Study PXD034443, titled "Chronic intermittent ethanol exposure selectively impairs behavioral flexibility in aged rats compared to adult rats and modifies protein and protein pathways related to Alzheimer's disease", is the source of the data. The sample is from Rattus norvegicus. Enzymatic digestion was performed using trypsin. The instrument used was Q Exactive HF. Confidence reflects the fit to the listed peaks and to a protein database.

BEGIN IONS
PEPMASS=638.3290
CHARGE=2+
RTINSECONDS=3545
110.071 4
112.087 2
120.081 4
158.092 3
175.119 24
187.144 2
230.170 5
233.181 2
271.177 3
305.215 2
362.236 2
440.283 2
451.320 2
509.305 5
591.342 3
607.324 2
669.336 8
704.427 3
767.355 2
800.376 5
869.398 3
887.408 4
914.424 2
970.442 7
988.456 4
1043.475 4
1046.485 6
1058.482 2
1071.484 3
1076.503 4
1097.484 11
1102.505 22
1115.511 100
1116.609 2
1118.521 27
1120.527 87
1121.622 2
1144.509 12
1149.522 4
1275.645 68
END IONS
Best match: [+304.2071]-GFC[+57.0215]MSTLR
Match confidence: 0.99
Modifications: a TMTpro tag on the N-terminus and carbamidomethylation on C3; Calculated monoisotopic mass: 1274.6436 Da; Precursor error: -0.1 ppm; Matched intensity: 33%; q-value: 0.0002; Species: Rattus norvegicus; Residues whose order the peaks leave open: none
Assignments: y1 (175.119); y5 (607.324); y6 (767.355); y7 (914.424); b1 (362.236); b2 (509.305); b3 (669.336); b4 (800.376); b5 (887.408); b6 (988.456); y1-NH3 (158.092); y2-NH3 (271.177); b5-H2O (869.398); b6-H2O (970.442); parent (1275.645); immonium R-NH3 (112.087); immonium F (120.081); whole tag (305.215)